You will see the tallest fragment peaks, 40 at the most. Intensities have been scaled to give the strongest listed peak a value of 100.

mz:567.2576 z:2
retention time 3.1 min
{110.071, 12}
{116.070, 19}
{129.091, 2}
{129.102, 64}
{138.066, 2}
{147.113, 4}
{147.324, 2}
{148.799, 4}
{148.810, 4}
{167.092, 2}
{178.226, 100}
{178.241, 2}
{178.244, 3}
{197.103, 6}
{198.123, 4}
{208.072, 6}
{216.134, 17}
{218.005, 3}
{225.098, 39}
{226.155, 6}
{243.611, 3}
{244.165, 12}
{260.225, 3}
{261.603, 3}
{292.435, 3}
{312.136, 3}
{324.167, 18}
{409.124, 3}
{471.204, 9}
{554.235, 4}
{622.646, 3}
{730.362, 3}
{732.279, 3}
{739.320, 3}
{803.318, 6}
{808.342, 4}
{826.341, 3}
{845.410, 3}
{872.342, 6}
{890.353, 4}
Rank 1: SHVM[Oxidation]TC[Carbamidomethyl]ASKP, 99%
Elemental formula: C45H76N14O16S2; Explained intensity: 37%; Organism: Arabidopsis thaliana; Order taken from the database: S1-H2, T5-C6
Fragment assignments: 116.070 -> y1 +P | 244.165 -> y2 +K | 225.098 -> b2 +SH | 324.167 -> b3 +V | 471.204 -> b4 +M[Oxidation] | 732.279 -> b6 +TC[Carbamidomethyl] | 803.318 -> b7 +A | 890.353 -> b8 +S | 226.155 -> y2-H2O | 554.235 -> b5-H2O | 739.320 -> b7-CH4SO | 872.342 -> b8-H2O | 197.103 -> a2 | 409.124 -> internal M[Oxidation]TC[Carbamidomethyl] | 110.071 -> imm(H)

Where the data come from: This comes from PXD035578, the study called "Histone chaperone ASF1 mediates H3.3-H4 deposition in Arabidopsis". The sample comes from Arabidopsis thaliana. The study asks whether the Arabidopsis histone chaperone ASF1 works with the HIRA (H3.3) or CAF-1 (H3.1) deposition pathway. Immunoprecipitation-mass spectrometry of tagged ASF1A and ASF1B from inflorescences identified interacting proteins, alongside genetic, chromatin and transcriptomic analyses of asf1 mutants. Sample conditions: strain: Col-0; method: IP-MS, 140 min gradient, Orbitrap. Proteolysis was carried out with trypsin. MS2 fragmentation method: HCD.